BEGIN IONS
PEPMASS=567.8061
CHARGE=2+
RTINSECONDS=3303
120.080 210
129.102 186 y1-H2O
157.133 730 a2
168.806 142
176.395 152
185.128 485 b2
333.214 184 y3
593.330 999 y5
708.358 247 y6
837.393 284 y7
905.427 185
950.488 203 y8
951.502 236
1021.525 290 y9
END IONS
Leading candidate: IAIEDPYSVK (99%)
PTMs: none | Formula: C52H83N11O17 | Theoretical neutral mass: 1133.5968 Da | Precursor error: +0.7 ppm | Protein's organism: Homo sapiens | Precursor neutral mass: 1133.598 Da

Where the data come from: The material is from Homo sapiens. Proteins were digested with trypsin. How were the spectra acquired? On Orbitrap Fusion Lumos, using HCD.